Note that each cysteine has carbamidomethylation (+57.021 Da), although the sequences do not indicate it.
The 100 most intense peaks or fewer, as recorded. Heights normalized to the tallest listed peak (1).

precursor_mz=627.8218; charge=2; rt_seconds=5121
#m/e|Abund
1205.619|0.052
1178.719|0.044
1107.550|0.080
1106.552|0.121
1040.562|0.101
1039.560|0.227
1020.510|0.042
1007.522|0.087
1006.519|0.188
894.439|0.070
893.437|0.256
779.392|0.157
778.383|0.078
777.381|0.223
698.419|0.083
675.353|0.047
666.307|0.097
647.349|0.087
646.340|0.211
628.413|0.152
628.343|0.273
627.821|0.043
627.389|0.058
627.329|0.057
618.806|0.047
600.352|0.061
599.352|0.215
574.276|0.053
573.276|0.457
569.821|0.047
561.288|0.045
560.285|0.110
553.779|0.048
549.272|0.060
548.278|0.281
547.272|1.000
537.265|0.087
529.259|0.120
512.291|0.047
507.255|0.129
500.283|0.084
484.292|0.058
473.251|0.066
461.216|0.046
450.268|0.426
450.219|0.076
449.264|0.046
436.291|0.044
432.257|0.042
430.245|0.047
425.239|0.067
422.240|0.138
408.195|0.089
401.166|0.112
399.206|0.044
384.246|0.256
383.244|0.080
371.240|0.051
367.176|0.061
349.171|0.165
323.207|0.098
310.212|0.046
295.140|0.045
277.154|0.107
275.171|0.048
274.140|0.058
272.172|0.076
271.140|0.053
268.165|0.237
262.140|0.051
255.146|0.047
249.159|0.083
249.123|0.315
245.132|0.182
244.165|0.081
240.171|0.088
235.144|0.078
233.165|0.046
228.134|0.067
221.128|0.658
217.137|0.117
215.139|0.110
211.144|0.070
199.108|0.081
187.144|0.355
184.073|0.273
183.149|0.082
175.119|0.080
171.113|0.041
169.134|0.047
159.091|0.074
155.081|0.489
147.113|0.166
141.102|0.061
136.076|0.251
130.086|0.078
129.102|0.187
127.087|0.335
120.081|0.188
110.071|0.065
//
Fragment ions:
120.081	Imm-F
129.102	y(1)-H2O
130.086	y(1)-NH3
147.113	y(1)
221.128	a(2)
249.123	b(2)
275.171	y(3)
422.240	y(4)
537.265	y(5)
627.821	p++
666.307	y(6)
779.392	y(7)
893.437	y(8)
894.439	y(8) 13C
1006.519	y(9)
1007.522	y(9) 13C
Peptide: TFINLEDFGAK (99%)
Modifications: none | Mass error: -0.1 ppm | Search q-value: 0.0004 | Observed mass: 1253.629 Da

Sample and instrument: Taxon: Phaffia rhodozyma. The sample: strain: CBS 6938; material: cells; time: 12 h culture; extract: K-ε-GG ubiquitin remnant peptide enrichment. Enzyme used for proteolysis: trypsin. Spectra were acquired by HCD fragmentation; the instrument was Q Exactive HF-X.